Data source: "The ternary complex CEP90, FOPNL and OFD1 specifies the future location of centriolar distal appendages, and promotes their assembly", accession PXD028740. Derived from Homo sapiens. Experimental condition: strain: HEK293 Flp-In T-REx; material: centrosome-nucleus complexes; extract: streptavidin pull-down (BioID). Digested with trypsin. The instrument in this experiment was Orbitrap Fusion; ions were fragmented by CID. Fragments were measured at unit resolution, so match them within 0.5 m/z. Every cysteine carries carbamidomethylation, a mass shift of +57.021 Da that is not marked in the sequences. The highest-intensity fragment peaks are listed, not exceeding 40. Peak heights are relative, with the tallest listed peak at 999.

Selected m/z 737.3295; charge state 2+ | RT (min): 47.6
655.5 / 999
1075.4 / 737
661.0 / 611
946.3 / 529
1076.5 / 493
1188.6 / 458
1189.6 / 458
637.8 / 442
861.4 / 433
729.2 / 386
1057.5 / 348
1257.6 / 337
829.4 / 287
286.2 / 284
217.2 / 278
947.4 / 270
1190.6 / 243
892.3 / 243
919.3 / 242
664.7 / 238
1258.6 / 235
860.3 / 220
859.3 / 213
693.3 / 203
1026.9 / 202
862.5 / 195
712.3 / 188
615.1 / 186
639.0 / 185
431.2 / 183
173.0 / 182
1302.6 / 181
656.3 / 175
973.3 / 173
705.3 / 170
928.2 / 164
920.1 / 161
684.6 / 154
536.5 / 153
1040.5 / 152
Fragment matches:
217.2	y2
859.3	y7
946.3	y8
1075.4	y9
1188.6	y10
173.0	b2
286.2	b3
1257.6	b11
712.3	b7-H2O
729.2	parent-NH3^2+
947.4	y8 13C
1076.5	y9 13C
1258.6	b11 13C
Candidates:
1. TALLESDEHTCPT, probability 0.99
Elemental formula: C60H96N16O25S
Precursor error: -0.6 ppm
From protein: E3 ubiquitin-protein ligase RBBP6 (RBBP6, Q7Z6E9)
Location: 286-298
Taxon: Homo sapiens
Observed mass: 1472.644 Da
Peptide ends: one end was not made by the enzyme
Residues the ladder does not order: T1-A2, D7-C11, P12-T13